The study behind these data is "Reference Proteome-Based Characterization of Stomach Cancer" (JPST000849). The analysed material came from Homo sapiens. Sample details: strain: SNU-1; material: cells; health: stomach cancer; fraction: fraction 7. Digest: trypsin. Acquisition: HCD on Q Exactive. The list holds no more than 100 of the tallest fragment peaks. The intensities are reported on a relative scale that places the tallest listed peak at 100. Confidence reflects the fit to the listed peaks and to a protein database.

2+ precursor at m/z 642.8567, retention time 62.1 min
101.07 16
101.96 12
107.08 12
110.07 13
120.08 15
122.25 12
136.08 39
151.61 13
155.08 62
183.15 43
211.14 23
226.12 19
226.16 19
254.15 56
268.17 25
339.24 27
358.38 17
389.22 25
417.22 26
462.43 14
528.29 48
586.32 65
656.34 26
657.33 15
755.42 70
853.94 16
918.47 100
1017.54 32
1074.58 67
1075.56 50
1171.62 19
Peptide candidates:
* LPGVYVQPSYR(+6) | 99%
Mods: a heavy SILAC label on R11
Error: +1.5 ppm
Share of listed intensity explained: 71%
Cleavages seen: 7 of 10
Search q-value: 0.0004
Protein: AKT-interacting protein (AKTIP, Q9H8T0)
Protein positions: 91-101
Measured neutral mass: 1283.699 Da
What each peak is:
528.29 y4+
656.34 y5+
755.42 y6+
918.47 y7+
1017.54 y8+
1074.58 y9+
1171.62 y10+
586.32 y10++
211.14 b2+
268.17 b3+
183.15 a2+
155.08 internal-PG
226.12 internal-QP
254.15 internal-PGV
101.07 imm. Q
136.08 imm. Y